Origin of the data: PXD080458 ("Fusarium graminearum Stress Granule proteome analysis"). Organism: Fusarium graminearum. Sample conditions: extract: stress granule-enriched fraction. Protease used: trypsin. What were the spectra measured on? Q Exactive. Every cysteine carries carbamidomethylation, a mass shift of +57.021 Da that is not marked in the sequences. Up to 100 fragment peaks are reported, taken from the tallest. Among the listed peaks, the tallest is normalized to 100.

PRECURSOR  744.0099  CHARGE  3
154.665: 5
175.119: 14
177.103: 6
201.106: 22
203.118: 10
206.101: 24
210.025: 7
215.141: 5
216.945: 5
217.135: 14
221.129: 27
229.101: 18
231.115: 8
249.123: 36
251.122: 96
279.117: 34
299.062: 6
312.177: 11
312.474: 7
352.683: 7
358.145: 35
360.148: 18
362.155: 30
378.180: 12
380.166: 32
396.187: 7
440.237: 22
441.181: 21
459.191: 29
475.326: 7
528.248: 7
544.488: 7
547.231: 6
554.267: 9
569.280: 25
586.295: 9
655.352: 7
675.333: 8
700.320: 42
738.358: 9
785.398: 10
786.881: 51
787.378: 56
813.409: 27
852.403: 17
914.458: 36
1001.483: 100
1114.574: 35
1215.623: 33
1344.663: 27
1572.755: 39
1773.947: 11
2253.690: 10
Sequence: MFTFMPMETISTLMEQHR (0.99)
Formula: C97H152N24O28S4 | Theoretical neutral mass: 2229.0091 Da | Precursor error: -0.5 ppm | Protein match: Tyrosine--tRNA ligase (FUG_LOCUS541873, A0A2H3H9G0) | Order taken from the database: M1-F2
Marked peaks: 1001.483 (y8), 251.122 (a2), 787.378 (y13^2 M+1), 786.881 (y13^2), 700.320 (y5), 1572.755 (y13), 914.458 (y7), 249.123 (int FT), 358.145 (int PME), 1114.574 (y9), 279.117 (b2), 1215.623 (y10), 380.166 (b3), 362.155 (b3-H2O), 459.191 (int PMET), 813.409 (y6), 221.129 (int FT-CO), 1344.663 (y11), 569.280 (y4), 440.237 (y3), 201.106 (int MP-CO), 229.101 (int MP), 852.403 (y14^2), 175.119 (y1), 312.177 (y2), 738.358 (y12^2), 231.115 (int FT-H2O), 215.141 (int TI)